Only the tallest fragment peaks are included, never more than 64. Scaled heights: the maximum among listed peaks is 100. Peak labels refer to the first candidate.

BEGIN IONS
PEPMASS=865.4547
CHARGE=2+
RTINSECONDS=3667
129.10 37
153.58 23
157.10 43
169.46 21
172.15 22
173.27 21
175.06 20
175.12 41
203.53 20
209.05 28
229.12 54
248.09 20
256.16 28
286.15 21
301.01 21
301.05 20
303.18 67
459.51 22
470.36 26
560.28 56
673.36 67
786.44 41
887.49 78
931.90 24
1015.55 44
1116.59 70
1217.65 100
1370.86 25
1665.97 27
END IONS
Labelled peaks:
y1 +R	175.12
y2 +Q	303.18
y4 +QE	560.28
y5 +I	673.36
y6 +I	786.44
y7 +T	887.49
y8 +Q	1015.55
y9 +T	1116.59
y10 +T	1217.65
b2 +GV	157.10
b3 +V	256.16
y2-NH3	286.15
a2	129.10
internal-VE	229.12
Possible peptides:
1. GVVEQTTQTIIQEQR (0.99)
Theoretical neutral mass: 1728.9006 Da
Share of listed intensity explained: 69%
Bonds covered: 11 of 14
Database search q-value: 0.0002
Taxon: Nitrospira moscoviensis
Neutral mass: 1728.895 Da

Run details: The sample comes from Nitrospira moscoviensis. Sample conditions: run type: fraction series; strain: M-1; genome: NZ_CP011801.1; material: cells; medium: NOB mineral salts medium with nitrite; setting: membrane bioreactor, steady state; extract: soluble protein fraction, high pH reversed-phase fractionated; fraction: high pH fraction 3. Protease for the digest: trypsin. The measurements were made on Q Exactive.